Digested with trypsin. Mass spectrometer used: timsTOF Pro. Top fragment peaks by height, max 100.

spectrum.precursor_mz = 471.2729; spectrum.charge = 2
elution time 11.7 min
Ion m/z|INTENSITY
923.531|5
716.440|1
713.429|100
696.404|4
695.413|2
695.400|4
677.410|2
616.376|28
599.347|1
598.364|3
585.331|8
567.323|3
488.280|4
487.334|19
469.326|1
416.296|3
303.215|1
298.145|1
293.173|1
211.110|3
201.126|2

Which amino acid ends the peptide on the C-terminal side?
Residue: lysine (K).

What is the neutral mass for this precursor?
(m/z − 1.00728) × 2 = 940.531 Da.

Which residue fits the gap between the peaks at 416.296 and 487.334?
Subtraction gives 71.038, which matches the residue mass of alanine (A) (71.037).

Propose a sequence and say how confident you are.
EVPEAIRK (prob. 99%)

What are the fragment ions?
y2	303.215
y3	416.296
y4	487.334
y5	616.376
y6	713.429
y4-H2O	469.326
y5-H2O	598.364
y5-NH3	599.347
y6-H2O	695.413
y6-NH3	696.404
b2-H2O	211.110
a2	201.126
internal PEAIR	567.323